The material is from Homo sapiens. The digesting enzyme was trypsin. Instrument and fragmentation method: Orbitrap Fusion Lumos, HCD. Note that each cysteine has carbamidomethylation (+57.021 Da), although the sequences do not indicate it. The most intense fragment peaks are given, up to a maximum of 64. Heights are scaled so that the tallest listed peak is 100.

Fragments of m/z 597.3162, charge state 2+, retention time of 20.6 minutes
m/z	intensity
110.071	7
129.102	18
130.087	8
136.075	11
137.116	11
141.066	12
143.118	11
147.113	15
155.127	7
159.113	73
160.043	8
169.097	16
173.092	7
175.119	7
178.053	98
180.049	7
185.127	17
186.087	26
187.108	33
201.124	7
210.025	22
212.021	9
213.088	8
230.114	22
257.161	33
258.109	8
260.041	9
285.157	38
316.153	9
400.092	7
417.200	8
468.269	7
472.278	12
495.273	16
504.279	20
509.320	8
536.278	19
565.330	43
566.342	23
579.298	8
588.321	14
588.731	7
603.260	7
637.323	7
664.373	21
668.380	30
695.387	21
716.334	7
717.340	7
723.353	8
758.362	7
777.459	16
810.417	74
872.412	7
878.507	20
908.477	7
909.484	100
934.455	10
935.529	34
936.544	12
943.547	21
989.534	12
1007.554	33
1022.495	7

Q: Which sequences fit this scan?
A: {"GGAVVDEGPTGVK[Label:13C(6)15N(2)]": 0.99}

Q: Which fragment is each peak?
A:
  137.12 y1-H2O
  155.13 y1
  186.09 b3
  257.16 a4
  285.16 b4
  509.32 y5
  566.34 y6
  588.32 parent-H2O++
  695.39 y7
  810.42 y8
  909.48 y9